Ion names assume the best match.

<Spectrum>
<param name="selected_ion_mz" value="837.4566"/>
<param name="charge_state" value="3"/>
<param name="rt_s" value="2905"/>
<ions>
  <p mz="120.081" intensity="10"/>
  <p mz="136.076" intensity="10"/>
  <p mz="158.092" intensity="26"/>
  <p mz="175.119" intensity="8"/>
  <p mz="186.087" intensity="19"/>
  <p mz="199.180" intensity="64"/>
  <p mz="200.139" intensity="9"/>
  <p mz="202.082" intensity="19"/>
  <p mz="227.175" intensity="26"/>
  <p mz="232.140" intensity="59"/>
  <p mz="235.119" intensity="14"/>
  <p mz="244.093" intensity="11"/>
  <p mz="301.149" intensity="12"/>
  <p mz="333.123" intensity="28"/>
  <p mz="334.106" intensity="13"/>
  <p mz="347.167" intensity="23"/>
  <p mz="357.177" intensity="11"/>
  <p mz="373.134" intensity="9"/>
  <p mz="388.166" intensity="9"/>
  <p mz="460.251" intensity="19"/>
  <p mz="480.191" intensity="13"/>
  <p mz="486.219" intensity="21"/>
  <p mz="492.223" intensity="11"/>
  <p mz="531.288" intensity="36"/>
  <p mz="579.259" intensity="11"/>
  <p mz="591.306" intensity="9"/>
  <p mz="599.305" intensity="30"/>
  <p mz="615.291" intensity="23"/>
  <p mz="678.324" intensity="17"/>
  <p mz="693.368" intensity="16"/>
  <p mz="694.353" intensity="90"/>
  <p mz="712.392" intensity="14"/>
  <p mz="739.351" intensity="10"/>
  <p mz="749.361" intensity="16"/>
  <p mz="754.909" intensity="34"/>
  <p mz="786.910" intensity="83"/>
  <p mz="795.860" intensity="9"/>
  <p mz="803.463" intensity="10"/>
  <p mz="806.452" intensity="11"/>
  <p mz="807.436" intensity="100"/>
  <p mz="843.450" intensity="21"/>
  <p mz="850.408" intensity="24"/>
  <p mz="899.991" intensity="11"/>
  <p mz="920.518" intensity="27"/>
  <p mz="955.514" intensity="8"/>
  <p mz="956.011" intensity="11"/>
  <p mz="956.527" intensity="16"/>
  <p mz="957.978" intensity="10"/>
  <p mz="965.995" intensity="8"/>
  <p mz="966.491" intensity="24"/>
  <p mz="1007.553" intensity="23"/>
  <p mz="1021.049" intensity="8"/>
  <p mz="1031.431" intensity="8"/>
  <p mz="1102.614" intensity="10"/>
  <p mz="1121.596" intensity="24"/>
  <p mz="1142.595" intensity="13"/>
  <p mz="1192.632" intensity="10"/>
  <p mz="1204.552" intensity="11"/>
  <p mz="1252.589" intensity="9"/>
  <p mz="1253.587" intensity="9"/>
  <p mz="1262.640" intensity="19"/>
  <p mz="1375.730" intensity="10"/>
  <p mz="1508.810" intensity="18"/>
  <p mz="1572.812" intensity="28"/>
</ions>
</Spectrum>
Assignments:
y1 +R 175.119
y14 1572.812
y14^2 786.910
y15^2 +I 843.450
y16^2 +L 899.991
y17^2 +L 956.527
y18^2 +E 1021.049
y21^2 +DGA 1142.595
b2 +II 227.175
b6 599.305
b7 +L 712.392
y1-NH3 158.092
y14-CH4SO 1508.810
y14-CH4SO^2 754.909
a2 199.180
int(DGA) 244.093
int(IDGA) 357.177
int(DGAE) 373.134
Best hit: IIDGAELLIPM(ox)AGLINKEDELAR
Probability correct: 90%
Alternatives: none in contention
Chemical formula: C110H188N28O36S
Calculated monoisotopic mass: 2509.3462 Da
Backbone bonds with an ion: 7 of 22
Observed mass: 2509.348 Da
Probable second peptide in the scan: SNVLC(cam)DALLVDTISR/2 at m/z 838.44, with b2 202.082, b3 301.149, y5 591.306, y7 803.463, y10 1102.614, y11 1262.640, y12 1375.730

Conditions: Digestion of the proteins employed trypsin. Measured on Orbitrap Exploris 480 (HCD).